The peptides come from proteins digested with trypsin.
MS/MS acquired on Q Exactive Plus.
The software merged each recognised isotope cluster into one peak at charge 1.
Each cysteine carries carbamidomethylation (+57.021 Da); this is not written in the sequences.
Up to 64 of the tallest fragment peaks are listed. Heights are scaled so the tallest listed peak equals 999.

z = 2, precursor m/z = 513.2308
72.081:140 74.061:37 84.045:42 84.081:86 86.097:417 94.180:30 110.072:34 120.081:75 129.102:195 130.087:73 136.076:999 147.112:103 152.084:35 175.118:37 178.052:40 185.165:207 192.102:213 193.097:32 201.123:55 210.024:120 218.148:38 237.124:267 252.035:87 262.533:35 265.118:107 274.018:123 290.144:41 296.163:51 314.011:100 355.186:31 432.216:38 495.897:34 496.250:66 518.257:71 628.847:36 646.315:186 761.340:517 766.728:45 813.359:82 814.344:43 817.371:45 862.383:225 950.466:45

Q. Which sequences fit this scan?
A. YTDQDIS[+27.9949]R
Assignment confidence: 0.90

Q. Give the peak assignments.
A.
74.061 → imm T
84.045 → imm Q-NH3
86.097 → imm L/I
136.076 → imm Y
175.118 → y1
237.124 → a2
265.118 → b2
290.144 → y2
518.257 → y4
646.315 → y5
761.340 → y6
862.383 → y7

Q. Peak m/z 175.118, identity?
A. The ion y1 accounts for m/z 175.118: the last residue (R), charge 1+.

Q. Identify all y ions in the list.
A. y1, y2, y4, y5, y6 and y7.

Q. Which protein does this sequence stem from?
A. Zinc protease (SAMN05444388_1068, A0A1M5PRW3), residues 381 to 388.

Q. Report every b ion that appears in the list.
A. b2.